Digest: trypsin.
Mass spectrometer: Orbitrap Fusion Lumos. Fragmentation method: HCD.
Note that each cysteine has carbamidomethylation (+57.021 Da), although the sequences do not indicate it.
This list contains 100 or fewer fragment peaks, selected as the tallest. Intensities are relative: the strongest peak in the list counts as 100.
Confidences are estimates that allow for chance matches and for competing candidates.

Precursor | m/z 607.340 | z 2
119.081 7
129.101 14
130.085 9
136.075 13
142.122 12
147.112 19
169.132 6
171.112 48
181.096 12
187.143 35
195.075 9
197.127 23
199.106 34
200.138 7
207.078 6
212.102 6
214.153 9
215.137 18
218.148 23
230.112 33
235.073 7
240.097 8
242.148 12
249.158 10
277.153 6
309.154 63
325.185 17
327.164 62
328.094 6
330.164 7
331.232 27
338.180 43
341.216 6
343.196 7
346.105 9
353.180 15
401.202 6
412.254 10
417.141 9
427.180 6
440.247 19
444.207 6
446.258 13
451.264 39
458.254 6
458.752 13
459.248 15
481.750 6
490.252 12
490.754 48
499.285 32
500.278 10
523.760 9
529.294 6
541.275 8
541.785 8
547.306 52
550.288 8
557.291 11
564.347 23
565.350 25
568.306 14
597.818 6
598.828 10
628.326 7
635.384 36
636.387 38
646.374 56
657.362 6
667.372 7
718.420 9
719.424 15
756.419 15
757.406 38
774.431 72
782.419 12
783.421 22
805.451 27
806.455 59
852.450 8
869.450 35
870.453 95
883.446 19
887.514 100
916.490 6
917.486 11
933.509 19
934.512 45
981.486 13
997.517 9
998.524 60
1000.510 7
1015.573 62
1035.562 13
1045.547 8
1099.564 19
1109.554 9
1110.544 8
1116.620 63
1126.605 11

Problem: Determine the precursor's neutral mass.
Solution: The m/z less the proton mass (1.00728), all multiplied by 2, is 1212.665 Da.

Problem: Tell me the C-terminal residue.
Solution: K, lysine.

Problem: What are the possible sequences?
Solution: {"PTQIQVTDLAK": "99%"}

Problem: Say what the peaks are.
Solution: 887.514 y8, 774.431 y7, 309.154 b3-H2O, 1116.620 y10, 327.164 b3, 1015.573 y9, 646.374 y6, 547.306 y5, 171.112 a2, 757.406 y7-NH3, 199.106 b2, 230.112 internal TQ, 499.285 y9-H2O^2, 331.232 y3, 218.148 y2, 147.112 y1, 883.446 b8, 440.247 b4, 325.185 internal TQI-H2O, 756.419 y7-H2O, 129.101 y1-H2O, 568.306 b5, 446.258 y4, 242.148 internal QI, 181.096 b2-H2O, 598.828 prec-NH3^2, 412.254 a4, 130.085 y1-NH3, 214.153 internal QI-CO, 667.372 b6, 200.138 y2-H2O, 330.164 internal TDL, 343.196 internal TQI, 401.202 internal TDLA, 212.102 internal TQ-H2O, 341.216 internal IQV, 444.207 internal QVTD, 529.294 y5-H2O

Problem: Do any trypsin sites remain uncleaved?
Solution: There are none.

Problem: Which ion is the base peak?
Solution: Identity of m/z 887.514: y8 - the last 8 residues (IQVTDLAK), charge 1+.

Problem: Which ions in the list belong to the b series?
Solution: b2, b3, b4, b5, b6 and b8.

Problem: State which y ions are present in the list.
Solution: y1, y2, y3, y4, y5, y6, y7, y8, y9 and y10.